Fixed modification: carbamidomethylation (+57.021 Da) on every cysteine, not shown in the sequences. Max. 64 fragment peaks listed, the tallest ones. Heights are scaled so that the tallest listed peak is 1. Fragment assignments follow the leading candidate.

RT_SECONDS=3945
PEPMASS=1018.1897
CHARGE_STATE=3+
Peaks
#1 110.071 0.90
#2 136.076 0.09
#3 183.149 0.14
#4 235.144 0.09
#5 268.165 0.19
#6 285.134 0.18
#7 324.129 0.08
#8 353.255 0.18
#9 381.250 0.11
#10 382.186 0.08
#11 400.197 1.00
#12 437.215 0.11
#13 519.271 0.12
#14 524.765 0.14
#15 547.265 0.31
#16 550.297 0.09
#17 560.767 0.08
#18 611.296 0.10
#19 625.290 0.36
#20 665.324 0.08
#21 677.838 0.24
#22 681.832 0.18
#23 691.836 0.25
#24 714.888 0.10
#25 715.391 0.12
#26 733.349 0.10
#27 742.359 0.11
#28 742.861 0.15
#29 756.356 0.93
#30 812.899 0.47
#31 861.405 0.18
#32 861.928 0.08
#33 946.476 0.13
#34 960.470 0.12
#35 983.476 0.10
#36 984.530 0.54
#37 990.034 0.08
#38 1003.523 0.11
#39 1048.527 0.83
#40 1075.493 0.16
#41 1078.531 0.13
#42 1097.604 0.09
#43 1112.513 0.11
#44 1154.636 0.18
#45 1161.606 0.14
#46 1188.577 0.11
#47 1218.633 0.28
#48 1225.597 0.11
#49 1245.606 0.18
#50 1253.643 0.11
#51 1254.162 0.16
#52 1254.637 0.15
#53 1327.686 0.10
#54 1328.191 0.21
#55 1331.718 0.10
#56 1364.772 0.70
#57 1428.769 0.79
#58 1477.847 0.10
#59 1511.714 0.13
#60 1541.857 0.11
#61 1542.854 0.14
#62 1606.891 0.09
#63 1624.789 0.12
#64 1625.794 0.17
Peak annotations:
1048.527 y9
524.765 y9++
1161.606 y10
1218.633 y11
1331.718 y12
1428.769 y13
714.888 y13++
1541.857 y14
1253.643 y22++
400.197 b3
547.265 b4
733.349 b5
861.405 b6
960.470 b7
1075.493 b8
1188.577 b9
1245.606 b10
691.836 b11++
1511.714 b12
756.356 b12++
1624.789 b13
812.899 b13++
946.476 b16++
984.530 y9-CH4SO
1154.636 y11-CH4SO
1364.772 y13-CH4SO
1477.847 y14-CH4SO
1606.891 y15-CH4SO
382.186 b3-H2O
235.144 a2
519.271 a4
268.165 internal PIG
285.134 internal HF
324.129 internal GHE
381.250 internal LPIG
437.215 internal LGHE
110.071 imm(H)
136.076 imm(Y)
715.391 y13++ isotope
1542.854 y14 isotope
1625.794 b13 isotope
Plausible peptides:
* VYHFWQVDLGHELPIGLPNIM(+15.99)MAVTR (prob. 0.50)
* VYHFWQVDLGHELPIGLPNIMM(+15.99)AVTR (prob. 0.45)
Positional isomers that this scan does not fully resolve.

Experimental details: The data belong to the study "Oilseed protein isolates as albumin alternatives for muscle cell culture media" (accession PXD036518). Experimental condition: organism: Brassica napus; material: rapeseed protein isolate; extract: alkaline extraction, acid precipitation, soluble at pH 7.2, ultrafiltration 3 kDa. Peptides were produced with trypsin as the protease. The instrument was Orbitrap Exploris 480, and the fragmentation method was HCD.